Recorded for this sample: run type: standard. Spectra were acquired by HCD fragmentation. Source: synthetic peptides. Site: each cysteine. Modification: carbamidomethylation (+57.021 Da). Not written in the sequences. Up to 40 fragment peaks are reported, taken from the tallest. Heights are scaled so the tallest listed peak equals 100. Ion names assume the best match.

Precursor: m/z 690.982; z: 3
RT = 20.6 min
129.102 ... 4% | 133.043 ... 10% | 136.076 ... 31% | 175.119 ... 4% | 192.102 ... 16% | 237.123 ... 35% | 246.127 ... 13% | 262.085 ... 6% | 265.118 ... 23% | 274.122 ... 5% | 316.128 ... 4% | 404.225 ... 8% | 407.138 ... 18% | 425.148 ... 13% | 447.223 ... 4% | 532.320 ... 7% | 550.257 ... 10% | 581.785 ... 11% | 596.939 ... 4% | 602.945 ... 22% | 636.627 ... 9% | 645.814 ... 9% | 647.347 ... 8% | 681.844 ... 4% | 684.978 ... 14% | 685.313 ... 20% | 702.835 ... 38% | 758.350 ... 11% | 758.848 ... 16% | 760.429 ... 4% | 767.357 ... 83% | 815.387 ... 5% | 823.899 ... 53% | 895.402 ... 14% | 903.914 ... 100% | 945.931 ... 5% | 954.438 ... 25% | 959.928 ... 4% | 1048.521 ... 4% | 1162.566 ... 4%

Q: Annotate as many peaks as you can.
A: immonium C(cam) at 133.043 | immonium Y at 136.076 | y1 at 175.119 | a2 at 237.123 | int(CI-CO) at 246.127 | int(TC) at 262.085 | b2 at 265.118 | int(CI) at 274.122 | y3 at 404.225 | b3-H2O at 407.138 | b3 at 425.148 | y4 at 532.320 | y9 2+ at 581.785 | y14 3+ at 602.945 | y15 3+ at 636.627 | y10 2+ at 645.814 | y5 at 647.347 | precursor-H2O 3+ at 684.978 | precursor-NH3 3+ at 685.313 | y11 2+ at 702.835 | y12-H2O 2+ at 758.350 | y12-NH3 2+ at 758.848 | y6 at 760.429 | y12 2+ at 767.357 | y13-NH3 2+ at 815.387 | y13 2+ at 823.899 | y14-NH3 2+ at 895.402 | y14 2+ at 903.914 | y15-NH3 2+ at 945.931 | y15 2+ at 954.438 | y8 at 1048.521 | y9 at 1162.566

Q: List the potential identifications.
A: YTCIENQNCQIDKTQR [very strong, 99%]